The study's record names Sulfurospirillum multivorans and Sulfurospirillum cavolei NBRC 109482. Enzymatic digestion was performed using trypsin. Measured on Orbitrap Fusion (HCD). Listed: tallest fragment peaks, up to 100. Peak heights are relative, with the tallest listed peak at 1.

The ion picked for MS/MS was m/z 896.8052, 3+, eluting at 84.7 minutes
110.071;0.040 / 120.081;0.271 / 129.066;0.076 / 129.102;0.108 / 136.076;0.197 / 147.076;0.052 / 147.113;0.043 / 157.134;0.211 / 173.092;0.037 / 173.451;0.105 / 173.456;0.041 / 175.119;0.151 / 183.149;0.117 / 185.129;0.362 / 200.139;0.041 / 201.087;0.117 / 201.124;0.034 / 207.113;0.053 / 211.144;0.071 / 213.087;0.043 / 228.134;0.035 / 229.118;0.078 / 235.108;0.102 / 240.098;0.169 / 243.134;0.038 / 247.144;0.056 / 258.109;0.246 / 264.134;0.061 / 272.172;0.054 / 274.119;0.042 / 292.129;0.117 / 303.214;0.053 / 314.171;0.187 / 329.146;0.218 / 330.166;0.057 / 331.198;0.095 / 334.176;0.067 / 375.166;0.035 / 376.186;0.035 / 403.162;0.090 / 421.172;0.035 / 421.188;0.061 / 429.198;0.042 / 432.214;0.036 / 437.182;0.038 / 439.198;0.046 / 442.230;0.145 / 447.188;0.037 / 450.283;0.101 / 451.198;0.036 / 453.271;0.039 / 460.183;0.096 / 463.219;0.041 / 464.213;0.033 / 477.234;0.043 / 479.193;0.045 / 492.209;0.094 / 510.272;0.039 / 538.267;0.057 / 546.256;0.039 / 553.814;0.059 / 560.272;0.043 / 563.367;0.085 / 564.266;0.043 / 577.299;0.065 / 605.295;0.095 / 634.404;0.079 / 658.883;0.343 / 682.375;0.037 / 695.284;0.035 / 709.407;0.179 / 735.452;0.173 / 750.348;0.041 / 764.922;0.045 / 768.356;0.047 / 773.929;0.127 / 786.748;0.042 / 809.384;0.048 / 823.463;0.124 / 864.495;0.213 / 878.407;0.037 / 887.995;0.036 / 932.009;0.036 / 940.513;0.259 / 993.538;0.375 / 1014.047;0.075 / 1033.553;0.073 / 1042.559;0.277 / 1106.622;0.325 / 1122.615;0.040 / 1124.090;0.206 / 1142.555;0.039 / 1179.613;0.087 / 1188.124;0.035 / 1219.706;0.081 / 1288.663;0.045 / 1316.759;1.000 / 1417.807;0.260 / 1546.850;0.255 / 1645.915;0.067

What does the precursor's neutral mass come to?
2687.394 Da, which is the difference m/z − 1.00728 multiplied by 3.

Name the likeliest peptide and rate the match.
IAEQYGFSFVETPILEETALFKR, very high

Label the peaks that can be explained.
175.119 (y1), 303.214 (y2), 450.283 (y3), 563.367 (y4), 634.404 (y5), 735.452 (y6), 864.495 (y7), 993.538 (y8), 1106.622 (y9), 553.814 (y9^2), 1219.706 (y10), 1316.759 (y11), 658.883 (y11^2), 1417.807 (y12), 709.407 (y12^2), 1546.850 (y13), 773.929 (y13^2), 1645.915 (y14), 823.463 (y14^2), 940.513 (y16^2), 1014.047 (y17^2), 1042.559 (y18^2), 1124.090 (y19^2), 1188.124 (y20^2), 185.129 (b2), 314.171 (b3), 442.230 (b4), 605.295 (b5), 809.384 (b7), 1142.555 (b10), 764.922 (y13-H2O^2), 887.995 (y15-H2O^2), 1033.553 (y18-H2O^2), 1179.613 (y20-NH3^2), 878.407 (b8-H2O), 157.134 (a2), 577.299 (a5), 173.092 (internal TA), 183.149 (internal PI-CO), 201.087 (internal AE), 201.124 (internal VE-CO), 207.113 (internal FS-CO), 211.144 (internal PI), 229.118 (internal VE), 235.108 (internal FS), 240.098 (internal EQ-H2O), 243.134 (internal LE), 247.144 (internal FV), 258.109 (internal EQ), 264.134 (internal QY-CO), 292.129 (internal QY), 329.146 (internal AEQ), 330.166 (internal VET), 334.176 (internal SFV), 376.186 (internal FVE), 403.162 (internal EQY-H2O), 421.172 (internal EQY), 439.198 (internal GFSF), 453.271 (internal PILE), 463.219 (internal SFVE), 477.234 (internal FVET), 492.209 (internal AEQY), 120.081 (imm F), 136.076 (imm Y)